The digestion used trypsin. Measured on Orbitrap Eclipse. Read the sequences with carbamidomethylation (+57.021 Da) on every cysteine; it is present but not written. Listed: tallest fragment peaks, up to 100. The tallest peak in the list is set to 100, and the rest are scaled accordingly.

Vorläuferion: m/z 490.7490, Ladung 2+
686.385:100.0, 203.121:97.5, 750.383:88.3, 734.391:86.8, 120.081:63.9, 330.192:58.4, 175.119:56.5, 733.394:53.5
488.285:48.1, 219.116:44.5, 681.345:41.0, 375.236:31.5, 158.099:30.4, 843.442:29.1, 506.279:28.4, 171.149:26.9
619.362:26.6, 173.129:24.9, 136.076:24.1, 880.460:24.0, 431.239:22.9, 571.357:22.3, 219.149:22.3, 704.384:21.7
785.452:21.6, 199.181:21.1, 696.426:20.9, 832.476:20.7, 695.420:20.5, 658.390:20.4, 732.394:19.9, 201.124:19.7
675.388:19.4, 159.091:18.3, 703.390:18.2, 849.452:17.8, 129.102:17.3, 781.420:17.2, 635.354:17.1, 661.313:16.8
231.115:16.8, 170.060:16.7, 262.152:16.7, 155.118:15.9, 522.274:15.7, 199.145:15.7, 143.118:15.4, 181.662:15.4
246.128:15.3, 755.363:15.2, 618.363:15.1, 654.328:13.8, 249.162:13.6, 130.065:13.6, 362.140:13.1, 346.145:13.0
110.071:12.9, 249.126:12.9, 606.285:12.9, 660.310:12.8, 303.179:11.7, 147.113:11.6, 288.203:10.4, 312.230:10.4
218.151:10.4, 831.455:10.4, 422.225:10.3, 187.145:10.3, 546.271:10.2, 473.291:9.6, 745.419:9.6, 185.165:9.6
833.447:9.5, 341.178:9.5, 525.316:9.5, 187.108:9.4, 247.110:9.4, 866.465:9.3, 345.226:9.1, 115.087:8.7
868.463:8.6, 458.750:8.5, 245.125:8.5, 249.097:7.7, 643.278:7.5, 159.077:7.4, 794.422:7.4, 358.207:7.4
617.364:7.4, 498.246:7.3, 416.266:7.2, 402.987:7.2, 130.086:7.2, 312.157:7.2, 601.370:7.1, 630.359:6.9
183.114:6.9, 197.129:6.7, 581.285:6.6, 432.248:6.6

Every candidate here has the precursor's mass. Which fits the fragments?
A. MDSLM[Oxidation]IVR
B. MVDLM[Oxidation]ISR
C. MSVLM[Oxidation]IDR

Result: B, MVDLM[Oxidation]ISR.

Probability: 85%
Other contenders: M[Oxidation]VDLMISR, 15%
Fragment assignments (top candidate): 175.119 y1; 203.121 a2; 231.115 b2; 245.125 y2-NH3; 262.152 y2; 346.145 b3; 358.207 y3-NH3; 375.236 y3; 458.750 precursor-CH4SO 2+; 522.274 y4; 571.357 y5-CH4SO; 635.354 y5; 686.385 y6-CH4SO; 750.383 y6; 785.452 y7-CH4SO; 849.452 y7
Probably co-isolated: VVLITGGSSGIGAAAAK (3+, m/z 491.29): 147.113 y1; 199.145 b2; 218.151 y2; 312.230 b3; 488.285 y6; 601.370 y7; 658.390 y8; 745.419 y9